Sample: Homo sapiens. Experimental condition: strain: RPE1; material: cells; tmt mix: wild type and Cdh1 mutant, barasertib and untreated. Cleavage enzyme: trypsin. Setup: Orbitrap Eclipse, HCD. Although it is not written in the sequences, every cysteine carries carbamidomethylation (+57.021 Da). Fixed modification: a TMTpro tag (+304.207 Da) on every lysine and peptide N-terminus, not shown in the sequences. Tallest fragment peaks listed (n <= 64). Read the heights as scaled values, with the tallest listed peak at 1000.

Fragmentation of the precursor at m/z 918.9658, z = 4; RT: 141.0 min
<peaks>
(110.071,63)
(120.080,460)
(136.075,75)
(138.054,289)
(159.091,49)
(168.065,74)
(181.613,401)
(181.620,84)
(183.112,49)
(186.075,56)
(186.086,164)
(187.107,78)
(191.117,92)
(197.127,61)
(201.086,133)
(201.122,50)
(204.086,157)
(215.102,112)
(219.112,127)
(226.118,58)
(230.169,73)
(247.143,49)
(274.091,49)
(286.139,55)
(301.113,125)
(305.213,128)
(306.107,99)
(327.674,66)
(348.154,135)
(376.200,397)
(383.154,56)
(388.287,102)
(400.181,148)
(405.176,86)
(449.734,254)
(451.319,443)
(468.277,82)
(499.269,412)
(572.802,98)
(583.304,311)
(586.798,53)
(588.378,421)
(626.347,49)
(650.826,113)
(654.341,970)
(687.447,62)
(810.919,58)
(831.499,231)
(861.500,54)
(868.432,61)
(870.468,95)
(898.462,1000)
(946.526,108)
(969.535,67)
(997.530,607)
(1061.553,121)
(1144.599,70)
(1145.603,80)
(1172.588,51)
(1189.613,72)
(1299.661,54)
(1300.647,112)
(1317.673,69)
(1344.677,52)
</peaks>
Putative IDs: {"YDAPFVFAEVNADVVDWIQQDDGSVHK": "confident"}
Molecular formula: C155[13C]14H248N36[15N]4O51
Calculated monoisotopic mass: 3671.8393 Da
Intensity explained: 70%
Cleavages seen: 15 of 26
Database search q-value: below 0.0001
Protein: Protein-glutamine gamma-glutamyltransferase 2 (TGM2, P21980)
Organism: Homo sapiens
Neutral mass: 3671.834 Da
Order not fixed by the main ion series: P4-F5, A8-E9, V10-I18, G23-S24
Peaks accounted for: 110.071 is immonium H, 120.080 is immonium F, 136.075 is immonium Y, 159.091 is immonium W, 186.086 is NA internal, 187.107 is SV internal, 191.117 is FA-CO internal, 201.086 is AE internal, 215.102 is DV internal, 219.112 is FA internal, 247.143 is FV internal, 286.139 is ADV internal, 301.113 is NAD internal, 305.213 is intact tag, 348.154 is FAE internal, 400.181 is VNAD internal, 451.319 is y1, 468.277 is b1, 583.304 is b2, 586.798 is y8-NH3++, 588.378 is y2, 626.347 is a3, 650.826 is y9-NH3++, 654.341 is b3, 687.447 is y3, 831.499 is y5, 870.468 is a5, 898.462 is b5, 946.526 is y6, 969.535 is a6, 997.530 is b6, 1061.553 is y7, 1144.599 is b7, 1145.603 is b7 M+1, 1172.588 is y8-NH3, 1189.613 is y8, 1299.661 is y9-H2O, 1300.647 is y9-NH3, 1317.673 is y9, 1344.677 is b9